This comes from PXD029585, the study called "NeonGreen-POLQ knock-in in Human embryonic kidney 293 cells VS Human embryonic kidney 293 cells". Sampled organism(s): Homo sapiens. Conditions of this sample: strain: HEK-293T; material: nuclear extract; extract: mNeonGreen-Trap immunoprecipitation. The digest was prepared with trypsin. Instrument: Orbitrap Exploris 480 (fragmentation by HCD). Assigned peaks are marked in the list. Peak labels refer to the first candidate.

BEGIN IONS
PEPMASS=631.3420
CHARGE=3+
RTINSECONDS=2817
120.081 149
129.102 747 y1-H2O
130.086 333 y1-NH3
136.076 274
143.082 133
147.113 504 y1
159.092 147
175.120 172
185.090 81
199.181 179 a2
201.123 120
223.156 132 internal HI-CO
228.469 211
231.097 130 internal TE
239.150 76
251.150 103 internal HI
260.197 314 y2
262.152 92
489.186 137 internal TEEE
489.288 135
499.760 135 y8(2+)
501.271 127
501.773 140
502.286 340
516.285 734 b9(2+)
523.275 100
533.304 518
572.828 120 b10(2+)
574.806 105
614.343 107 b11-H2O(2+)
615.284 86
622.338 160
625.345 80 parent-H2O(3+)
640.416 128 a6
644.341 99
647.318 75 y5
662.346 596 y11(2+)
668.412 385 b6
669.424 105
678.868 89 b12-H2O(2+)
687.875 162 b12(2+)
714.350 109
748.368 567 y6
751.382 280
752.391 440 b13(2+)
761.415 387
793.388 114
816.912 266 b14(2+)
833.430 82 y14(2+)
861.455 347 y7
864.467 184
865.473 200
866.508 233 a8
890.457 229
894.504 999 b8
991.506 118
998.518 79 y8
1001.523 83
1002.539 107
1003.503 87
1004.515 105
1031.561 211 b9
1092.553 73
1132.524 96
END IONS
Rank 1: LLGREVPEHITEEELK - confident, 99%
Bond coverage: 11 of 15 | Precursor neutral mass: 1891.004 Da | Stretches of unproven order: G3-E5, P7-E8
Likely interfering peptide: WKGENVSTTEVEGTLSR (3+), giving 175.12 is y1, 262.15 is y2, 533.30 is y5, 615.28 is b5, 761.42 is y7, 890.46 is y8, 991.51 is y9, 1092.55 is y10, 1132.52 is b10